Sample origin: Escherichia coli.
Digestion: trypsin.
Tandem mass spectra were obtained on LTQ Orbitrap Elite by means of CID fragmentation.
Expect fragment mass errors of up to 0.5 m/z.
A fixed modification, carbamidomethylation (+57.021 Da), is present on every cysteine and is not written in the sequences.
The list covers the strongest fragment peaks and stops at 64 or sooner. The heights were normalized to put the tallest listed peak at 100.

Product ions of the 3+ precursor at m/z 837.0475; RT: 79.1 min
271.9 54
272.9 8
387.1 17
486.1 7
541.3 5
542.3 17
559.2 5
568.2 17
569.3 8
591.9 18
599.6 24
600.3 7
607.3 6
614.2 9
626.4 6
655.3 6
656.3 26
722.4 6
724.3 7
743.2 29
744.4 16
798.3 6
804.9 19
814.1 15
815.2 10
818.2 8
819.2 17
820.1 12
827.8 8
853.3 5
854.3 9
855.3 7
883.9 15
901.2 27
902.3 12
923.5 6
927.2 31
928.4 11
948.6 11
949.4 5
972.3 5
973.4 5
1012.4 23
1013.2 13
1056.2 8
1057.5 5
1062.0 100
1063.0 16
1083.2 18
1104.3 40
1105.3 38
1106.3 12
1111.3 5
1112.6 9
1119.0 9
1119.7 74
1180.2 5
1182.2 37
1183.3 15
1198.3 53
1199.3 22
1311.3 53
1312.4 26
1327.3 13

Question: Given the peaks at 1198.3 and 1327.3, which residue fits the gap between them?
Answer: Observed 129.0, residue mass 129.0, matched to glutamate (E).

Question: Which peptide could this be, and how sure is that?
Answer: MDQHEEIEAVEPEASAEQVDPR
Confidence: 0.99
Competing matches: none in contention

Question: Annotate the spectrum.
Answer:
- y2+, 271.9
- y3+, 387.1
- y4+, 486.1
- b9++, 542.3
- b10++, 591.9
- y11++, 599.6
- y5+, 614.2
- y12-H2O++, 655.3
- b11++, 656.3
- y6+, 743.2
- y6+ M+1, 744.4
- b14++ or y15-H2O++, 804.9
- y7+, 814.1
- y7+ M+1, 815.2
- b16++, 883.9
- y8+, 901.2
- y8+ M+1, 902.3
- b17++, 948.6
- y9+, 972.3
- b18++ or b8+, 1012.4
- b19++, 1062.0
- b9+, 1083.2
- b20++, 1119.7
- b10+, 1182.2
- b10+ M+1, 1183.3
- y11+, 1198.3
- y11+ M+1, 1199.3
- b11+, 1311.3
- b11+ M+1, 1312.4
- y12+, 1327.3

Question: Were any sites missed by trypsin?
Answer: None present.